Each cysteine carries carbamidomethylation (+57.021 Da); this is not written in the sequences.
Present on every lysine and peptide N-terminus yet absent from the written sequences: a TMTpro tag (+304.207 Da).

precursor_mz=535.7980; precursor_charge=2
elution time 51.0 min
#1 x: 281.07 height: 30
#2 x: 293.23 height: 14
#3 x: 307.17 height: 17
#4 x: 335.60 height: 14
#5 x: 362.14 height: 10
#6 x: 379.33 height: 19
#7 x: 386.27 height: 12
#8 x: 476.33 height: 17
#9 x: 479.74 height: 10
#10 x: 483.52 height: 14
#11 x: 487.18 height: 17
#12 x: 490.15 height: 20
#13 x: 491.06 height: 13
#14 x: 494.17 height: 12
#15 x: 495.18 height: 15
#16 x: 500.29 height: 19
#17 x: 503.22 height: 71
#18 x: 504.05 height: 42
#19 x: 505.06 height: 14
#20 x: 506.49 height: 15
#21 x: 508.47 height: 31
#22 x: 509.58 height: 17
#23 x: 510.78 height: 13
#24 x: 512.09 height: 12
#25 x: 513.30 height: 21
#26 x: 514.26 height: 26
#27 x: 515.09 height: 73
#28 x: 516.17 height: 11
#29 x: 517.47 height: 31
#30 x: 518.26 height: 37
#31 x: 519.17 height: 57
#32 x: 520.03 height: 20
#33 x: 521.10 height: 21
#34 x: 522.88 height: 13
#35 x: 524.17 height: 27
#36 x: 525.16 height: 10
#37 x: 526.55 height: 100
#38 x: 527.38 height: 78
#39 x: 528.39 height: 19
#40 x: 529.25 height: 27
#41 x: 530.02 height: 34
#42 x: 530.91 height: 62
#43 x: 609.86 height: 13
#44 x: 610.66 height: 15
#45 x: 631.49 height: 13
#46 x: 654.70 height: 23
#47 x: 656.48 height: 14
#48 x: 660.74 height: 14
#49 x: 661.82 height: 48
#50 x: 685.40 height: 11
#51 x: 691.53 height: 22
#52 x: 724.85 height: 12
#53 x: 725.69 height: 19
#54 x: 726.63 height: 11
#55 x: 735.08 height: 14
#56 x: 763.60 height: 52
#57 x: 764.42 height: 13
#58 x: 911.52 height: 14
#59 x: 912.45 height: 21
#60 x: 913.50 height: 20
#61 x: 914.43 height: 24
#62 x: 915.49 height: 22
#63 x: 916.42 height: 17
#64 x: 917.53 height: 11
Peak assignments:
mz,ion
386.27,y3+
515.09,y4+
362.14,b1+
685.40,b4+
526.55,p-H2O++
516.17,y4+ isotope
Top candidate: GPPENPR
Confidence: leaning
Could also be: none
Observed mass: 1069.581 Da

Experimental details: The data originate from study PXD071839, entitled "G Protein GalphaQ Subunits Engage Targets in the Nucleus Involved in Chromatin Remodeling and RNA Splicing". Material from Homo sapiens was analysed. Conditions of this sample: strain: HEK293A; material: cells; extract: streptavidin pulldown of biotinylated proteins; multiplexed conditions: Galphaq(Q209L)-TurboID, Galphaq(wild type)-TurboID, TurboID-CaaX control. Protein digestion was performed with trypsin. For these measurements the instrument was Orbitrap Fusion and fragmentation was done by CID. Fragment m/z values are accurate only to about 0.5.